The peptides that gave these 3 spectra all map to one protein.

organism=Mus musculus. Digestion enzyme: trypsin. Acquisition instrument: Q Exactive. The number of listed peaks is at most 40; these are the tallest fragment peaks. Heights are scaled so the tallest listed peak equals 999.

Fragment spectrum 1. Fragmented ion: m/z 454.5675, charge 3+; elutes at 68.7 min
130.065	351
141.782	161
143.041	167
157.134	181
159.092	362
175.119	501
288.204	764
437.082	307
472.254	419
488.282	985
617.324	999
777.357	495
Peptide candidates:
- LAWTIC(+57.02)EAELR (prob. 99%)
Identified fragments:
157.134	a2
159.092	Imm-W
175.119	y1
288.204	y2
472.254	b4
488.282	y4
617.324	y5
777.357	y6

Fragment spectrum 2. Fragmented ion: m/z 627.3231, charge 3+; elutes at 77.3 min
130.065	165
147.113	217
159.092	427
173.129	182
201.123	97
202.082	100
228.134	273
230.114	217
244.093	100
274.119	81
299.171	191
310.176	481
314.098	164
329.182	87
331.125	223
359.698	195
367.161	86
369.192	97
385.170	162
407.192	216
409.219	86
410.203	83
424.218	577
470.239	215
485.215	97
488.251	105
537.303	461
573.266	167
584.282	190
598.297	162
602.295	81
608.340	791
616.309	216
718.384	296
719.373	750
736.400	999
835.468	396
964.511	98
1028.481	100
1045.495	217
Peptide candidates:
- LSWTQVSNEVQALNYK (prob. 99%)
Identified fragments:
147.113	y1
159.092	Imm-W
173.129	a2
201.123	b2
202.082	internal-SN
228.134	internal-QV
230.114	internal-TQ
244.093	internal-NE
274.119	internal-SW
299.171	internal-VQA
310.176	y2
329.182	internal-TQV
331.125	internal-SNE
369.192	b3-H2O
407.192	y3-NH3
424.218	y3
470.239	b4-H2O
488.251	b4
537.303	y4
598.297	b5-H2O
608.340	y5
616.309	b5
719.373	y6-NH3
736.400	y6
835.468	y7
964.511	y8
1045.495	b9

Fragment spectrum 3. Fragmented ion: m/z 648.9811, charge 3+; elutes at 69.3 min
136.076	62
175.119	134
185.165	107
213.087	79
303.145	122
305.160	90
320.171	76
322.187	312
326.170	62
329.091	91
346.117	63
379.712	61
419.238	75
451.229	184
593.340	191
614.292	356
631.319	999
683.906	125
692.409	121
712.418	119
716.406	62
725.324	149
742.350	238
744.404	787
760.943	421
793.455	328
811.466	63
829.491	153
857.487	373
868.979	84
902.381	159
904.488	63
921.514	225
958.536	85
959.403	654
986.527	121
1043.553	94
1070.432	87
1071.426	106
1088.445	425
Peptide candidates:
- YRVPDLLEGC(+57.02)QYEFR (prob. 99%)
Identified fragments:
136.076	Imm-Y
175.119	y1
213.087	internal-PD
303.145	b2-NH3
305.160	y2-NH3
320.171	b2
322.187	y2
326.170	internal-PDL
346.117	internal-GC(+57.02)Q
419.238	b3
451.229	y3
614.292	y4
631.319	b5
716.406	a6
725.324	y5-NH3
742.350	y5
744.404	b6
829.491	a7
857.487	b7
902.381	y6
958.536	a8
959.403	y7
986.527	b8
1043.553	b9
1070.432	y8-H2O
1071.426	y8-NH3
1088.445	y8

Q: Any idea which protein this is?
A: Titin (Ttn, A2ASS6).